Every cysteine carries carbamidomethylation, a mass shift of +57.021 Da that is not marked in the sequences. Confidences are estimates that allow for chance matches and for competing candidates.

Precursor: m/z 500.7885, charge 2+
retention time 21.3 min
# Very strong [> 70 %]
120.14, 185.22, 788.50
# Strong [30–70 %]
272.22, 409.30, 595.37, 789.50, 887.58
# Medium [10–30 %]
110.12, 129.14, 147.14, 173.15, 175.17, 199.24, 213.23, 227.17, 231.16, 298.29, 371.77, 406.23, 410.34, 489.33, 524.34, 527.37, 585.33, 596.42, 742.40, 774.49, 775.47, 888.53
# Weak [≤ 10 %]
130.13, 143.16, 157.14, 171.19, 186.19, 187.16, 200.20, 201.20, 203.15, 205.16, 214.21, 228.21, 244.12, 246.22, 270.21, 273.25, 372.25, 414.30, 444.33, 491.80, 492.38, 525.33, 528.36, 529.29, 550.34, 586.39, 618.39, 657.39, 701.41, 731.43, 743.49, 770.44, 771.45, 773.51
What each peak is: 147.14 [y1 +K] | 489.33 [y4 +NID] | 618.39 [y5 +E] | 731.43 [y6 +L] | 788.50 [y7 +G] | 887.58 [y8 +V] | 444.33 [y8++] | 213.23 [b2 +IV] | 270.21 [b3 +G] | 129.14 [y1-H2O] | 244.12 [y2-H2O] | 770.44 [y7-H2O] | 185.22 [a2] | 491.80 [precursor-H2O++] | 789.50 [y7 13C] | 888.53 [y8 13C]
Putative IDs:
- IVGLENIDK - secure
Molecular formula: C44H77N11O15; Theoretical neutral mass: 999.5601 Da; Precursor mass error: +2.4 ppm; Intensity explained: 38%; Backbone bonds with an ion: 6 of 8; Protein's organism: Nitrosopumilus maritimus; Measured neutral mass: 999.562 Da

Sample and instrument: The sample originates from Nitrosopumilus maritimus SCM1. The sample: strain: SCM1; material: whole cells; medium: trace metal clean medium with 1 mM ammonia. For digestion, trypsin was used. Recorded on Orbitrap Fusion. Fragment m/z values are accurate only to about 0.5.